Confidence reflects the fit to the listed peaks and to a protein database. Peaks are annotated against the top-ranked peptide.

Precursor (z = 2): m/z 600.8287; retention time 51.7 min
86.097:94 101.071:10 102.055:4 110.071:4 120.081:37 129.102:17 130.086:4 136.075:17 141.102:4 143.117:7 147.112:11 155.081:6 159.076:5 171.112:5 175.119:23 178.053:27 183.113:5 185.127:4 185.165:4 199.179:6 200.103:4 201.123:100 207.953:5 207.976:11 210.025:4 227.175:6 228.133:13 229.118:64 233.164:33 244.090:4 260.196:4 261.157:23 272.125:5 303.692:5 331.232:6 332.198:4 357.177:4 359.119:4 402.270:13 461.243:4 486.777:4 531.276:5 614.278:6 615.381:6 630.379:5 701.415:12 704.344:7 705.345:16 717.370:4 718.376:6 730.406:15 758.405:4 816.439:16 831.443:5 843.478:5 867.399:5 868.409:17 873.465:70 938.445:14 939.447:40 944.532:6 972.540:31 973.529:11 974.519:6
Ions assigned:
  147.112 y(1)
  260.196 y(2)
  331.232 y(3)
  402.270 y(4)
  630.379 y(6)
  701.415 y(7)
  816.439 y(8)
  873.465 y(9)
  972.540 y(10)
  486.777 y(10) 2+
  229.118 b(2)
  129.102 y(1)-H2O
  130.086 y(1)-NH3
  201.123 a(2)
  185.127 internal IA
  244.090 internal GDA
  272.125 internal VGD
  359.119 internal GDAD
  86.097 Imm-L/I
Possible peptides:
- DLVGDADIAALK	0.99
Modifications: none | Calculated mass: 1199.6398 Da | Explained intensity: 51% | Backbone bonds with an ion: 9 of 11 | Protein match: Catalase-peroxidase (katG, A0A9R0NXZ1) | Protein positions: 467-478 | Taxon: Amycolatopsis mediterranei | Observed mass: 1199.643 Da

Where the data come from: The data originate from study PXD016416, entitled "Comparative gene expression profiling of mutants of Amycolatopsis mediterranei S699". The sample was taken from Amycolatopsis mediterranei S699. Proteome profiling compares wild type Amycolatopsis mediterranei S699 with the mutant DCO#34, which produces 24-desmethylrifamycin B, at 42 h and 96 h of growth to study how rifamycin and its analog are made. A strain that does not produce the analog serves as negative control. Experimental condition: material: cells. Digestion protease: trypsin. The spectra were recorded on Q Exactive.